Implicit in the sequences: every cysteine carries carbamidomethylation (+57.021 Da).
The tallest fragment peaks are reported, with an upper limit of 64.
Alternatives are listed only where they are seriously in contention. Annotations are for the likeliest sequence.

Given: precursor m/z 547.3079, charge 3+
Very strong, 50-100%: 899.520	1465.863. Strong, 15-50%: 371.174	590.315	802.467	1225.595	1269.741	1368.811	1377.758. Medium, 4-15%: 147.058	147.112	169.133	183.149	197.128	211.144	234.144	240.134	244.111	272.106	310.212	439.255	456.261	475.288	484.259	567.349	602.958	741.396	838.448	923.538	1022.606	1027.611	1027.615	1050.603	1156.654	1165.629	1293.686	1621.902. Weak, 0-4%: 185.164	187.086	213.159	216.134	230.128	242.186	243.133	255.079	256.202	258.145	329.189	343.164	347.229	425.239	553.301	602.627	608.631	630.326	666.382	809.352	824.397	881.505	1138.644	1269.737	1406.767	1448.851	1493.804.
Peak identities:
m/z 147.112: y1 +K
m/z 234.144: y2 +S
m/z 347.229: y3 +L
m/z 475.288: y4 +Q
m/z 590.315: y5 +D
m/z 802.467: y7 +LV
m/z 899.520: y8 +P
m/z 1027.615: y9 +K
m/z 1156.654: y10 +E
m/z 1269.741: y11 +L
m/z 1368.811: y12 +V
m/z 1465.863: y13 +P
m/z 272.106: b2 +[Carbamyl]-MP
m/z 371.174: b3 +V
m/z 484.259: b4 +L
m/z 741.396: b6 +EK
m/z 838.448: b7 +P
m/z 1050.603: b9 +LV
m/z 1165.629: b10 +D
m/z 1293.686: b11 +Q
m/z 1406.767: b12 +L
m/z 1493.804: b13 +S
m/z 216.134: y2-H2O
m/z 881.505: y8-H2O
m/z 1138.644: y10-H2O
m/z 147.058: a1
m/z 244.111: a2
m/z 456.261: a4
m/z 1022.606: a9
m/z 169.133: int. PV-CO
m/z 183.149: int. PL-CO
m/z 185.164: int. VL-CO
m/z 197.128: int. PV
m/z 211.144: int. PL
m/z 213.159: int. VL
m/z 240.134: int. EK-H2O
m/z 243.133: int. LE
m/z 258.145: int. EK
m/z 310.212: int. PVL
m/z 343.164: int. VDQ
m/z 425.239: int. PLVD
m/z 439.255: int. PVLE
m/z 553.301: int. PLVDQ
m/z 567.349: int. PVLEK
m/z 666.382: int. PLVDQL
Peptide: [Carbamyl]-MPVLEKPLVDQLSK
Confidence: 80%

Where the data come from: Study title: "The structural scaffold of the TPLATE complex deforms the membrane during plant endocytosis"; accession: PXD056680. This sample is of Arabidopsis thaliana origin. Protein cleavage by trypsin. The experiment used HCD for fragmentation.